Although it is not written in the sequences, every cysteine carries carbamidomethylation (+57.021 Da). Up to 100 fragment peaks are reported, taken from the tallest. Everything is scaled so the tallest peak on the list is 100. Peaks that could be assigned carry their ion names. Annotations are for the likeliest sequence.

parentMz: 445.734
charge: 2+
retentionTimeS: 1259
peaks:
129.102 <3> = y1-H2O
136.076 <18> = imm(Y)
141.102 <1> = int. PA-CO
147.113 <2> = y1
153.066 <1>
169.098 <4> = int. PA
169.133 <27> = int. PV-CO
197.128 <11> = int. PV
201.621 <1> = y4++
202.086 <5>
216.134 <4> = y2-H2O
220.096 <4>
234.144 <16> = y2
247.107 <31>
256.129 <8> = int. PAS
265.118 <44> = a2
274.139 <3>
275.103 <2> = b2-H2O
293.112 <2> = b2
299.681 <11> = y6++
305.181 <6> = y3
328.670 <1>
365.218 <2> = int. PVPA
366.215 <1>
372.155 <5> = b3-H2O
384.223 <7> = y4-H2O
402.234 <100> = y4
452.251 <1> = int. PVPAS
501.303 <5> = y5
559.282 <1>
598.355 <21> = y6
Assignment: EYPVPASK [confident]
Theoretical neutral mass: 889.4545 Da | Share of listed intensity explained: 86% | Bonds covered: 6 of 7 | Observed mass: 889.453 Da

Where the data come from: Sample details: run type: standard. Frag. method: HCD. The sample consists of synthetic peptides.